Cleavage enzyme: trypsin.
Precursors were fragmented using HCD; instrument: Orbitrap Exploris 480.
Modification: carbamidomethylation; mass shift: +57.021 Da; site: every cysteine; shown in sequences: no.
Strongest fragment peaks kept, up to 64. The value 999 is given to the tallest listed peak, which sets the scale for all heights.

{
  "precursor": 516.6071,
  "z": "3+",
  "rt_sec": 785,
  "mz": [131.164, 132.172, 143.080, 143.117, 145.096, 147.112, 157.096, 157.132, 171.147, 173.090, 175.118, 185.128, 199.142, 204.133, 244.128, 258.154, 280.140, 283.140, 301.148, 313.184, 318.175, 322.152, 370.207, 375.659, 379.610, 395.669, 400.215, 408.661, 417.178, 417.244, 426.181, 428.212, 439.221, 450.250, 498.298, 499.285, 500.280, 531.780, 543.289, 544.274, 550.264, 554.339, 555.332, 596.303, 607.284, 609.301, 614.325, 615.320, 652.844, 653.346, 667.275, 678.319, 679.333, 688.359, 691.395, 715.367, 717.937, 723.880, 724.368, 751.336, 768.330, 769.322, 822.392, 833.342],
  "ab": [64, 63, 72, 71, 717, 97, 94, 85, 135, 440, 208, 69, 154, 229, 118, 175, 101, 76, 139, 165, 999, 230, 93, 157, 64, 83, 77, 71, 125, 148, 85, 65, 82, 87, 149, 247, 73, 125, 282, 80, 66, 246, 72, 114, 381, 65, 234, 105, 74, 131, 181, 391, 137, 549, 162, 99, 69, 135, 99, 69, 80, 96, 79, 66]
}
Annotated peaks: a2 at 145.096, y12 2+ at 688.359, b2 at 173.090, y5 at 554.339, y2 at 204.133, y6 at 691.395, y13 2+ at 723.880, y9 2+ at 531.780, b3 at 244.128, y10 2+ at 596.303, y13-NH3 2+ at 715.367, y1 at 147.112, y8 2+ at 450.250, y11 2+ at 652.844
Best candidate: TAALEYHAHPRPGK
Est. probability: 99%
Next best: none
Elemental formula: C69H106N22O19
Precursor error: -0.6 ppm
Bond coverage: 10 of 13
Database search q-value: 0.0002
Measured neutral mass: 1546.799 Da
Stretches of unproven order: H7-A8, P10-P12